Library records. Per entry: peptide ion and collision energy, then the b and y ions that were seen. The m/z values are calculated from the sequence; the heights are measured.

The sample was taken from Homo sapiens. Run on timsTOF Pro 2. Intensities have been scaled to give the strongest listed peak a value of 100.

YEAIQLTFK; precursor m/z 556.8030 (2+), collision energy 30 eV
293.113(27) <b2>
294.181(29) <y2>
364.150(41) <b3>
395.229(23) <y3>
477.234(13) <b4>
508.313(41) <y4>
605.293(10) <b5>
636.372(33) <y5>
718.377(23) <b6>
749.456(25) <y6>
820.493(100) <y7>
949.535(24) <y8>
966.493(24) <b8>

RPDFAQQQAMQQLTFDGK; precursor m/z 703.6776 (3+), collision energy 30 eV
319.161(91) <y3>
369.188(76) <b3>
422.209(59) <b7^2>
466.230(98) <y4>
468.743(100) <y8^2>
486.238(98) <b8^2>
516.257(42) <b4>
521.757(91) <b9^2>
567.277(72) <y5>
569.782(68) <y10^2>
587.277(46) <b10^2>
587.294(64) <b5>
633.811(82) <y11^2>
651.306(81) <b11^2>
680.361(91) <y6>
697.840(95) <y12^2>
715.336(85) <b12^2>
715.352(92) <b6>
761.870(96) <y13^2>
771.878(77) <b13^2>
808.420(47) <y7>
822.402(51) <b14^2>
843.411(83) <b7>
936.479(55) <y8>
971.469(44) <b8>
1042.506(48) <b9>
1067.519(51) <y9>
1138.556(45) <y10>
1173.547(46) <b10>
1266.615(27) <y11>
1301.606(14) <b11>

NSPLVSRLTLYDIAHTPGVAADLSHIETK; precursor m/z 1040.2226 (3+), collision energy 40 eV
377.203(63) <y3>
627.346(36) <y5>
714.378(34) <y6>
788.410(59) <y15^2>
891.481(100) <b16^2>
1013.526(73) <y9>
1315.190(43) <b25^2>
1337.706(38) <y13>
1359.727(71) <b12>
1371.732(23) <b26^2>
1438.754(27) <y14>

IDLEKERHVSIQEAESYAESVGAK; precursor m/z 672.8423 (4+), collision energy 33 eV
275.171(31) <y3>
374.240(50) <y4>
461.272(40) <y5>
590.314(43) <y6>
604.325(53) <b10^2>
660.867(55) <b11^2>
661.352(33) <y7>
724.896(90) <b12^2>
789.418(50) <b13^2>
824.415(37) <y8>
824.936(100) <b14^2>
834.410(42) <y16^2>
884.484(25) <b7>
889.458(47) <b15^2>
911.447(50) <y9>
932.974(55) <b16^2>
1040.490(33) <y10>
1320.727(41) <b11>

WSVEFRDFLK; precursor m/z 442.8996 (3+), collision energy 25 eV
407.265(55) <y3>
413.235(71) <y6^2>
477.756(86) <y7^2>
522.292(58) <y4>
527.290(93) <y8^2>
570.806(91) <y9^2>
590.793(100) <b9^2>
678.393(90) <y5>
825.462(63) <y6>
954.504(38) <y7>

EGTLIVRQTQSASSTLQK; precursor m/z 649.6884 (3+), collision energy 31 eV
489.303(16) <y4>
514.287(25) <b5>
563.814(40) <b10^2>
613.356(59) <b6>
663.367(47) <y6>
667.855(43) <y12^2>
717.389(100) <y13^2>
734.404(37) <y7>
773.931(53) <y14^2>
821.436(26) <y8>
830.473(26) <y15^2>
909.508(23) <y17^2>
949.495(11) <y9>
1178.601(26) <y11>

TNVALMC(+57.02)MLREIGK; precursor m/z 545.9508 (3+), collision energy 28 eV
204.134(42) <y2>
315.166(36) <b3>
503.762(66) <y8^2>
569.282(52) <y9^2>
602.362(98) <y5>
625.825(100) <y10^2>
661.343(54) <y11^2>
710.877(86) <y12^2>
715.446(68) <y6>
767.899(39) <y13^2>
846.487(41) <y7>
1006.517(37) <y8>
1250.642(12) <y10>

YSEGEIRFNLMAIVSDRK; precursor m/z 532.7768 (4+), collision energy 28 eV
302.674(58) <y5^2>
303.214(24) <y2>
359.216(30) <y6^2>
394.735(59) <y7^2>
418.241(20) <y3>
505.273(43) <y4>
548.757(40) <b9^2>
604.341(100) <y5>
717.425(32) <y6>
725.403(36) <y12^2>
788.462(38) <y7>
846.467(4) <y14^2>
874.977(51) <y15^2>
919.503(30) <y8>
939.499(41) <y16^2>
1096.506(19) <b9>
1209.590(21) <b10>